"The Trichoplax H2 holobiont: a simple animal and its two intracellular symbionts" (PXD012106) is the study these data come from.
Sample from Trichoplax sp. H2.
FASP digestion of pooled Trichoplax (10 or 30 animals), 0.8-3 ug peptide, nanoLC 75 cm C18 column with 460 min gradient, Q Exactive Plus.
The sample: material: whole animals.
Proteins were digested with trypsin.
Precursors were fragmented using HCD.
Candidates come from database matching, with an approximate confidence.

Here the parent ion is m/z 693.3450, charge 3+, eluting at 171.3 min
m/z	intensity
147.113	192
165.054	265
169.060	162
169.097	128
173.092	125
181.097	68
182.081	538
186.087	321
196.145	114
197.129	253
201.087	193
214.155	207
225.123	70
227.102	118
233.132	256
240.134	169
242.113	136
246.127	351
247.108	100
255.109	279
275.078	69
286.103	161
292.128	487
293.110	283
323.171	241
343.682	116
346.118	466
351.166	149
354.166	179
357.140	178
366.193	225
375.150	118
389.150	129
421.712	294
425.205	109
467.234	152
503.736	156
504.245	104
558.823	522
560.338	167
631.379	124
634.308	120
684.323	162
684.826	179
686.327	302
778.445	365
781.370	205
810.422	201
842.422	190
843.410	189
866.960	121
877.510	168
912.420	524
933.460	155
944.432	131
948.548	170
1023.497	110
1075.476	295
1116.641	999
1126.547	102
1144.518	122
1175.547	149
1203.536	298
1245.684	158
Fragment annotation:
147.113,y1
560.338,y5
631.379,y6
778.445,y7
877.510,y8
948.548,y9
1116.641,y11
558.823,y11^2+
1245.684,y12
810.422,y16^2+
866.960,y17^2+
186.087,b2
346.118,b3
169.060,b2-NH3
240.134,PAA internal
375.150,DSTA internal
389.150,C(+57.02)ID internal
Leading candidate: ANC(+57.02)IDSTAEPAAVFAGEVKK (0.99)
Modified residues: carbamidomethylation on C3 | Formula: C89H144N24O31S | Calculated mass: 2077.0150 Da | Explained intensity: 33% | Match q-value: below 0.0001 | Measured neutral mass: 2077.013 Da | Residues the ladder does not order: A1-N2, D5-A8, P10-A11, G16-K19